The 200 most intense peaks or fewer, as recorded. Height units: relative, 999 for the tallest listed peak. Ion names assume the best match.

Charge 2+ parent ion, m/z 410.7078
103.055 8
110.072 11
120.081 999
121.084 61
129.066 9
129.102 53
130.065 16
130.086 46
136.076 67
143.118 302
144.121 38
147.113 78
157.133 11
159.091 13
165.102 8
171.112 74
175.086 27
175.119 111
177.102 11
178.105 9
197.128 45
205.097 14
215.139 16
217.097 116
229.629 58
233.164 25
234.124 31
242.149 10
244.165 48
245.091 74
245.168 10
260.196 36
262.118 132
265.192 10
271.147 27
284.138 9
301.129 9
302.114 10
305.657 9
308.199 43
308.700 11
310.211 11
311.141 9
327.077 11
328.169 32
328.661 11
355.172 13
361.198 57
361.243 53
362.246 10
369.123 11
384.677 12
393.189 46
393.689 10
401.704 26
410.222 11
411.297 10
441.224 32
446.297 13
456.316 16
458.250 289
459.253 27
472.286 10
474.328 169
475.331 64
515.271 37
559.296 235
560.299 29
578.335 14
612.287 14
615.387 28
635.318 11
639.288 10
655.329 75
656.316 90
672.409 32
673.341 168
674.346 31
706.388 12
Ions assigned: 120.081 immonium F, 559.296 y4, 673.341 y6, 262.118 b3, 175.119 y1, 656.316 y6-NH3, 655.329 y6-H2O, 121.084 immonium F isotope, 361.198 y2, 328.169 y6-H2O++, 234.124 a3, 674.346 y6 isotope, 560.299 y4 isotope, 271.147 y4-H2O++, 401.704 prec-H2O++, 205.097 b2, 159.091 immonium W, 177.102 a2, 328.661 y6-NH3++
ID: FGGPTWR
Confidence: 0.35
Alternatives: GFGPTWR, probability 0.30; GFGTPWR, probability 0.10; another sequence or form, probability 0.25
The peaks leave doubt about the order of one residue pair.
Observed mass: 819.401 Da

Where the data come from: The sample was prepared from Mus musculus. Conditions of this sample: material: brain lysate; extract: RNA pulldown eluate (biotin elution). The protease used was trypsin. The mass spectrometer was Q Exactive HF.